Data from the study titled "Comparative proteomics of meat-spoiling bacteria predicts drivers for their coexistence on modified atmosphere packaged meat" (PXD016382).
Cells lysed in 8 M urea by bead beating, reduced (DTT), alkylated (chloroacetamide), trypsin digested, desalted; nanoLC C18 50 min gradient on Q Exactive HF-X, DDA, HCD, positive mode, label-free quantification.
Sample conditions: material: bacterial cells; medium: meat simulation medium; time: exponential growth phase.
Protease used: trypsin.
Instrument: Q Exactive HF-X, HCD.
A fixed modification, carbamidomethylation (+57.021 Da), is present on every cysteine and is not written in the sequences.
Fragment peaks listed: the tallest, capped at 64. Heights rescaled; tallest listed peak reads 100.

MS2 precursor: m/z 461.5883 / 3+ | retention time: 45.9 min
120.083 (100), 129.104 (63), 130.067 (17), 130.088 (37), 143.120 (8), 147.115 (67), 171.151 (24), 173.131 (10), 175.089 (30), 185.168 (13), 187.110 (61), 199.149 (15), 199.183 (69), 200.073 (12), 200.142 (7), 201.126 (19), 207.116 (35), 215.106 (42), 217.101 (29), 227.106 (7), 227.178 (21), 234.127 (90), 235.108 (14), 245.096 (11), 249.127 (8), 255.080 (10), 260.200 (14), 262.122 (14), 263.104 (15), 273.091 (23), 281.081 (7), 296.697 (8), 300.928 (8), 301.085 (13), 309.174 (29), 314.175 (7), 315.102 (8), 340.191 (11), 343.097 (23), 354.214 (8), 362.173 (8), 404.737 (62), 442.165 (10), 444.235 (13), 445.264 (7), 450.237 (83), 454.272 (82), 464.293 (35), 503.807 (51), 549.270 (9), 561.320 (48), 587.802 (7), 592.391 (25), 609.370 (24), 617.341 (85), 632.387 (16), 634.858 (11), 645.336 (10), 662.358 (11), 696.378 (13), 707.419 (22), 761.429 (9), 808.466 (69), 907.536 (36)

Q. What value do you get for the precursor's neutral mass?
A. Take the m/z, subtract 1.00728, multiply what remains by 3, and you get 1381.743 Da.

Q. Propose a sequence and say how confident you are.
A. NFDVVTDKGFIK (confident)

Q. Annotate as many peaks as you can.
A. 120.083 immonium F, 234.127 a2, 454.272 y8^2, 808.466 y7, 147.115 y1, 129.104 y1-H2O, 404.737 y7^2, 187.110 int(DV-CO), 503.807 y9^2, 561.320 y10^2, 215.106 int(DV), 130.088 y1-NH3, 907.536 y8, 464.293 y4, 592.391 y5, 707.419 y6, 201.126 int(VT), 263.104 int(FD), 262.122 b2, 260.200 y2, 634.858 y11^2, 245.096 b2-NH3, 173.131 int(VT-CO), 362.173 int(FDV), 354.214 y6^2, 296.697 y5^2, 445.264 y8-H2O^2, 314.175 int(DVV)

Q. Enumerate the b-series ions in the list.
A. b2.

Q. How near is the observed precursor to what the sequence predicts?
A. We calculate m/z 461.5820, so the error is +13.7 ppm.

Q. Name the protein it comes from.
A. DUF4430 domain-containing protein (RAK27_03990, A0AAW9JWC7, Carnobacterium maltaromaticum), residues 71 to 82.

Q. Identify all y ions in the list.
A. y1, y2, y4, y5, y6, y7, y8, y9, y10 and y11.